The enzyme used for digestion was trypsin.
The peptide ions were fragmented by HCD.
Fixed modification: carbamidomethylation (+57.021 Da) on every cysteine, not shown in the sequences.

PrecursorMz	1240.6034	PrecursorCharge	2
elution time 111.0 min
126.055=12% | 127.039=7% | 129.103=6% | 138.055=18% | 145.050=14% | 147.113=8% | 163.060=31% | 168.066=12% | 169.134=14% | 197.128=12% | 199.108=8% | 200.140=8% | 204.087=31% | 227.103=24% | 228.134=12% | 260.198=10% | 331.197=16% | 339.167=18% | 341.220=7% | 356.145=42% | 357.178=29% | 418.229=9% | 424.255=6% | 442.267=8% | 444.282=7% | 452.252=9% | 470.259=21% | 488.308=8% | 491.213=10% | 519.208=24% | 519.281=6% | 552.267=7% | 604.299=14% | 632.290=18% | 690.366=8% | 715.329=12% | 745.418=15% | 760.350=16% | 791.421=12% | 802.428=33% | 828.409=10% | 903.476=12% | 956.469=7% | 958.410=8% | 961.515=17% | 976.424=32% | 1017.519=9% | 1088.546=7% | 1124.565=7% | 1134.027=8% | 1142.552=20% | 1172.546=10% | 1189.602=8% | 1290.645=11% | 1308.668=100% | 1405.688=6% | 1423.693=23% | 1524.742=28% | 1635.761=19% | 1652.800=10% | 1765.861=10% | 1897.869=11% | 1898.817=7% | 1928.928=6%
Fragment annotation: y1 = 147.113 | y3 = 331.197 | y4 = 418.229 | y5 = 519.281 | y8 = 802.428 | y9 = 903.476 | y10 = 1017.519 | y11 = 1088.546 | y12 = 1189.602 | y13 = 1290.645 | y14 = 1405.688 | b3 = 357.178 | b4 = 470.259 | y1-H2O = 129.103 | b3-H2O = 339.167 | b4-H2O = 452.252 | b7-NH3 = 828.409 | a4 = 442.267 | LNL internal = 341.220 | IDFD internal = 491.213
Proposed peptide: ELNLIDFDDDTTANTPSVTSPSK
Confidence: 90%
Mods: none
Chemical formula: C105H166N26O43
Monoisotopic mass: 2479.1602 Da
Precursor error: +12.9 ppm
Explained intensity: 25%
Bond coverage: 13 of 22
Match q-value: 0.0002
Observed mass: 2479.192 Da
Order not fixed by the main ion series: E1-N3, I5-D9, P16-V18, P21-S22